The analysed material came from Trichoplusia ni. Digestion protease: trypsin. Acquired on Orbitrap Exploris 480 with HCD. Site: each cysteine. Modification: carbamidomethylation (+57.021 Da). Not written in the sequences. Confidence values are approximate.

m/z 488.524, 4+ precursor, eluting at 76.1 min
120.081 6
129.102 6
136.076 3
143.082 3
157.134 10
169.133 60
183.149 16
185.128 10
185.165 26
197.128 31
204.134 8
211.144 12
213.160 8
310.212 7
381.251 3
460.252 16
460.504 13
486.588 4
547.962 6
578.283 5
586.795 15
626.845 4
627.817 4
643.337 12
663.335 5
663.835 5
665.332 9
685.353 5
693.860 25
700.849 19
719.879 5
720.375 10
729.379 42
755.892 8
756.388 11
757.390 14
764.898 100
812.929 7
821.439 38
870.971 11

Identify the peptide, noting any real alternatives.
LPVIAATIYRNTYRDGK (confidence 99%)

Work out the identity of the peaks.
{"y13(2+)": 764.898, "internal-PV-28": 169.133, "y12(2+)": 729.379, "y14(2+)": 821.439, "internal-PV": 197.128, "internal-VI-28": 185.165, "y11(2+)": 693.860, "y16(4+)": 460.252, "a2": 183.149, "y9(2+)": 586.795, "y16(4+) isotope": 460.504, "b2": 211.144, "y10(2+)": 643.337, "y15(2+)": 870.971, "y13-17(2+)": 756.388, "internal-IA-28": 157.134, "y12-18(2+)": 720.375, "internal-IA": 185.128, "y2": 204.134, "internal-VI": 213.160, "y13-18(2+)": 755.892, "b3": 310.212, "y14-17(2+)": 812.929, "y1-18": 129.102, "y14(3+)": 547.962, "y11-17(2+)": 685.353, "y9-17(2+)": 578.283, "y12(3+)": 486.588, "internal-AA": 143.082, "Y immonium": 136.076, "internal-PVIA": 381.251}